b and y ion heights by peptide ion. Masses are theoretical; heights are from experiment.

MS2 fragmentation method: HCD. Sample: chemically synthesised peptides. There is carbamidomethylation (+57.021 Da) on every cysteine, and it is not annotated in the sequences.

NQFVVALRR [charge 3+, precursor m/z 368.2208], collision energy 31
175.119 39 y1
243.109 7 b2
258.174 16 y4(2+)
307.708 66 y5(2+)
357.243 100 y6(2+)
430.777 63 y7(2+)
494.806 10 y8(2+)
515.341 11 y4
614.410 8 y5

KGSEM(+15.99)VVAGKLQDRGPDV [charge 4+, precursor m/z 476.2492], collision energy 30
118.086 2 y1
186.124 10 b2
273.156 1 b3
275.121 17 b5(2+)
324.655 2 b6(2+)
330.166 1 y3
387.187 1 y4
402.198 17 b4
418.898 1 y12(3+)
514.280 8 y9(2+)
542.791 24 y10(2+)
543.289 18 y5
549.234 34 b5
578.309 100 y11(2+)
595.637 2 b17(3+)
627.844 43 y12(2+)
648.302 33 b6
658.315 6 y6
677.378 9 y13(2+)
747.371 1 b7
786.374 13 y7
899.458 16 y8
1084.575 2 y10

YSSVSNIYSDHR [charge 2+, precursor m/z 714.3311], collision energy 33
175.119 15 y1
251.103 9 b2
312.178 100 y2
338.135 4 b3
427.205 6 y3
496.233 4 y8(2+)
514.237 11 y4
545.767 1 y9(2+)
589.283 3 y10(2+)
632.799 3 y11(2+)
638.278 2 b6
677.300 30 y5
751.362 2 b7
790.384 9 y6
904.427 11 y7
991.459 29 y8
1090.528 5 y9
1177.560 7 y10
1264.592 3 y11